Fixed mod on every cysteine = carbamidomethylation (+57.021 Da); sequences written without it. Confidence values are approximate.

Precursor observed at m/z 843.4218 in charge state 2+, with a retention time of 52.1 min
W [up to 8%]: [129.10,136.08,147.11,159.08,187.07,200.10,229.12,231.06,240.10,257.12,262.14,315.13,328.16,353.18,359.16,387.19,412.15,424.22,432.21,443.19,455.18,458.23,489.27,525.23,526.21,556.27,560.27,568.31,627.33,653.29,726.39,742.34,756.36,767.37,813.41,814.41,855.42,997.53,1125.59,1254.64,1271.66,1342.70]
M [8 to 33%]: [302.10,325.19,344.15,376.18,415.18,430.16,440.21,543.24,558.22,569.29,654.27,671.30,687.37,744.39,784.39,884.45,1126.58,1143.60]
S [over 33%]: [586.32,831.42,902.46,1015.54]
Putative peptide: IDDAQQIASGTPLNDK - 99%
Formula: C70H116N20O28
Calculated monoisotopic mass: 1684.8268 Da
Precursor mass error: +1.3 ppm
Intensity explained: 91%
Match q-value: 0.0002
From protein: Putative lipoprotein (PBR_1835, D8DUT2)
Location: 95-110
Observed mass: 1684.829 Da
Stretches of unproven order: I1-D2
Marked peaks: 129.10 y1-H2O | 147.11 y1 | 159.08 internal AS | 187.07 internal DA | 200.10 internal AQ | 229.12 b2 | 231.06 internal DD | 257.12 internal QQ | 262.14 y2 | 302.10 internal DDA | 315.13 internal DAQ | 325.19 internal PLN | 328.16 internal AQQ | 344.15 b3 | 359.16 y3-NH3 | 376.18 y3 | 387.19 a4 | 415.18 b4 | 430.16 internal DDAQ | 440.21 internal PLND | 443.19 internal DAQQ | 489.27 y4 | 525.23 b5-H2O | 526.21 b5-NH3 | 543.24 b5 | 568.31 y5-H2O | 569.29 y5-NH3 | 586.32 y5 | 627.33 y12-H2O 2+ | 653.29 b6-H2O | 654.27 b6-NH3 | 671.30 b6 | 687.37 y6 | 726.39 y7-H2O | 744.39 y7 | 767.37 b7-NH3 | 784.39 b7 | 813.41 y8-H2O | 831.42 y8 | 855.42 b8 | 884.45 y9-H2O | 902.46 y9 | 997.53 y10-H2O | 1015.54 y10 | 1125.59 y11-H2O | 1126.58 y11-NH3 | 1143.60 y11 | 1254.64 y12-NH3 | 1271.66 y12 | 1342.70 y13

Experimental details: Source organism: Segatella baroniae B14. Recorded for this sample: strain: B14; material: cells; medium: M2-B. Digestion protease: trypsin. The measurements used Q Exactive HF as the mass spectrometer and HCD for fragmentation.